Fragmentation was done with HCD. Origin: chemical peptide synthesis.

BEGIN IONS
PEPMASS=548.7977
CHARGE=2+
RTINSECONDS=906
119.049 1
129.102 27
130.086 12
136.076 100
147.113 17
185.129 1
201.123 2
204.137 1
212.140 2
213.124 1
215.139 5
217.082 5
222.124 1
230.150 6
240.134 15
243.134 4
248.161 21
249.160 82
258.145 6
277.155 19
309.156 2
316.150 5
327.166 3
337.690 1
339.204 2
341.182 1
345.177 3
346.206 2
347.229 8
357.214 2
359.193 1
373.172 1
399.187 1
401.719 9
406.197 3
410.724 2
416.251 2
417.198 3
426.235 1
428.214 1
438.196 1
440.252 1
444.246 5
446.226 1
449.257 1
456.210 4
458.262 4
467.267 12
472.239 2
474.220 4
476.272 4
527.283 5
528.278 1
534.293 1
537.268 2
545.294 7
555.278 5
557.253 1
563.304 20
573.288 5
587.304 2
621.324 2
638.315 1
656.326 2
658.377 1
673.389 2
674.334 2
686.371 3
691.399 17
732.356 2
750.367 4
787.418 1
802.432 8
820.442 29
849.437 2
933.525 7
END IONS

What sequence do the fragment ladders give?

Neutral precursor mass: 1095.581 Da, from m/z 548.7977 at charge 2+.

Reading from the C-terminal end, the y series starts at water plus a proton (19.018):
y1 147.113: +128.095 = K
y2 248.161: +101.048 = T
y3 347.229: +99.068 = V
y4 476.272: +129.043 = E
y5 563.304: +87.032 = S
y6 691.399: +128.095 = K
y7 820.442: +129.043 = E
y8 933.525: +113.083 = L/I
From the last y ion to the intact peptide (MH+): 163.06 = Y

b-ion ladder, read starting at the N-terminus, from a single proton (1.007):
b2 277.155: +276.148 = possibly L/I + Y
b3 406.197: +129.042 = E
b4 534.293: +128.096 = K
b5 621.324: +87.031 = S
b6 750.367: +129.043 = E
b7 849.437: +99.070 = V
End of the b ladder to MH+ - H2O: 229.14 = possibly K + T

The matched peptide is YLEKSEVTK, calculated mass 1095.581 Da. Telling L from I takes more than these masses.

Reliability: almost certain, 99%
Ions assigned:
  129.102 y1-H2O+
  130.086 y1-NH3+
  136.076 imm(Y)
  147.113 y1+
  201.123 int(VT)
  215.139 int(LE-CO)
  217.082 int(SE)
  230.150 y2-H2O+
  240.134 int(EK-H2O)
  243.134 int(LE)
  248.161 y2+
  249.160 a2+
  258.145 int(EK)
  277.155 b2+
  316.150 int(SEV)
  327.166 int(EKS-H2O)
  337.690 y6-NH3++
  345.177 int(EKS)
  346.206 y6++
  347.229 y3+
  401.719 y7-H2O++
  406.197 b3+
  410.724 y7++
  417.198 int(SEVT)
  444.246 int(KSEV)
  458.262 y4-H2O+
  467.267 y8++
  474.220 int(EKSE)
  476.272 y4+
  534.293 b4+
  545.294 y5-H2O+
  563.304 y5+
  621.324 b5+
  673.389 y6-H2O+
  691.399 y6+
  732.356 b6-H2O+
  750.367 b6+
  802.432 y7-H2O+
  820.442 y7+
  849.437 b7+
  933.525 y8+